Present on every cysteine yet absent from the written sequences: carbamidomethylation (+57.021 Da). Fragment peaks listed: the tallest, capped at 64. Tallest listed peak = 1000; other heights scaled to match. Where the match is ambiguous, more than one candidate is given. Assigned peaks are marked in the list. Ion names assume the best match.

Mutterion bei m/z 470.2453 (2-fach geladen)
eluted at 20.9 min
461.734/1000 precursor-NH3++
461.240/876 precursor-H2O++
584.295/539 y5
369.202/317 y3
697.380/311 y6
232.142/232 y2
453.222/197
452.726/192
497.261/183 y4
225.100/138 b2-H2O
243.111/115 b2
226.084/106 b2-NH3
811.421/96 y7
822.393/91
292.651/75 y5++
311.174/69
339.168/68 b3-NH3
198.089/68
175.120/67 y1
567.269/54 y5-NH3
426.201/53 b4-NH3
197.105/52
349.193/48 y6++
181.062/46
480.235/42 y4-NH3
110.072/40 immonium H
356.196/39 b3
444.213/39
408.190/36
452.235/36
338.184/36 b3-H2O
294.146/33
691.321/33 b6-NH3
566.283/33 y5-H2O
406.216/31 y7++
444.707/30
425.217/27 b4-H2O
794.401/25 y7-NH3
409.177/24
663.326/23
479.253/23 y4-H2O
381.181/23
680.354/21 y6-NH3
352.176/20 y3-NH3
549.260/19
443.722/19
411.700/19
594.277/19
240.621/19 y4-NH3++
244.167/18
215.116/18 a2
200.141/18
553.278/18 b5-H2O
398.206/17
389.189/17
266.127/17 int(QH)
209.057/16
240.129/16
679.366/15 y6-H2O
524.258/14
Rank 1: QNLSQHGR
Confidence: 0.99
Modified residues: none; Formula: C37H62N16O13; Calculated mass: 938.4682 Da; Precursor error: +8.3 ppm; Intensity explained: 80%

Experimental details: The material is from Homo sapiens. The fragmentation method was HCD.